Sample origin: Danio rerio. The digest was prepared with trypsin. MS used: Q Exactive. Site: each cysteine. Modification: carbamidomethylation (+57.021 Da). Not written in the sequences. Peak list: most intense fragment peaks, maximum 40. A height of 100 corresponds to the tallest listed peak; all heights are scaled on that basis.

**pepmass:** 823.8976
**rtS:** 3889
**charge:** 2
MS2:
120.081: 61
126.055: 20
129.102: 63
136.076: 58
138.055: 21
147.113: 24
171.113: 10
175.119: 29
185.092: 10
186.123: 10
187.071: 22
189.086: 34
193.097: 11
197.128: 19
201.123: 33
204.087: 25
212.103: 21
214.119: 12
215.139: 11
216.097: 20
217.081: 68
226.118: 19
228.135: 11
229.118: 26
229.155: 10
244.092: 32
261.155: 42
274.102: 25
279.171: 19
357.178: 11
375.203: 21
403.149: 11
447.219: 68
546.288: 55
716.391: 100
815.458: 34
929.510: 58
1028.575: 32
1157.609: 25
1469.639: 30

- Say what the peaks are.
  147.113: y1 +K, 261.155: y3 +GG, 447.219: y5 +GE, 546.288: y6 +V, 716.391: y8 +GI, 815.458: y9 +V, 929.510: y10 +N, 1028.575: y11 +V, 1157.609: y12 +E, 217.081: b2 +SE, 129.102: y1-H2O, 186.123: y2-H2O, 189.086: a2, 171.113: int GI, 187.071: int GE, 201.123: int EV-CO, 214.119: int VN, 229.118: int EV, 244.092: int GEG, 274.102: int ESG

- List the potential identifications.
  SESGEEVNVGIVGEGGK
P(correct): 99%
Runners-up: none in contention